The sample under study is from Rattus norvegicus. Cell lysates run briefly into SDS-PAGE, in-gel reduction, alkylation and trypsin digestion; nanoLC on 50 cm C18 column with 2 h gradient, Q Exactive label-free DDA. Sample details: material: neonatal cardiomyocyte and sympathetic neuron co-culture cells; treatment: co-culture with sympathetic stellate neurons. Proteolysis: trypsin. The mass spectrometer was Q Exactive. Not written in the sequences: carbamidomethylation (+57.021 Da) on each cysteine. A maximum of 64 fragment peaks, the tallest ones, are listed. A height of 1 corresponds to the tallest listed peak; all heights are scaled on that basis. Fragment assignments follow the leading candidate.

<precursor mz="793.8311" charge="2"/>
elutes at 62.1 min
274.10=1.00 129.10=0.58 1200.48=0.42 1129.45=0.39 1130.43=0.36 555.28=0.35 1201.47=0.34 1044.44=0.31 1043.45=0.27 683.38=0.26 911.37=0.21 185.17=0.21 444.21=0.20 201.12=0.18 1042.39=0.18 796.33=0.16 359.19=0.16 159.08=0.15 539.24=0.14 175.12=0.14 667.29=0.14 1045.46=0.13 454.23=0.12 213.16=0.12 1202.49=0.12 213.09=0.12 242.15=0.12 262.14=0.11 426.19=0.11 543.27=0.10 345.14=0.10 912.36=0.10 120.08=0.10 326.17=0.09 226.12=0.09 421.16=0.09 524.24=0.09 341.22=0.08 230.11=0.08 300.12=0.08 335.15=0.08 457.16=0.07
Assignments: y1+ +R (175.12), y2+ +C (335.15), y4+ +GF (539.24), y5+ +Q (667.29), y6+ +E (796.33), y7+ +D (911.37), y8+ +M (1042.39), y9+ +S (1129.45), y10+ +A (1200.48), b2+ +TG (159.08), b3+ +D (274.10), Imm-F (120.08)
Candidate: TGDIASMDEQGFCR
Estimated confidence: almost certain, 99%
Not ruled out: nothing close
Theoretical neutral mass: 1585.6501 Da; Precursor mass error: -1.5 ppm; Cleavages seen: 11 of 13; Measured neutral mass: 1585.648 Da; Order not fixed by the main ion series: T1-G2, G11-F12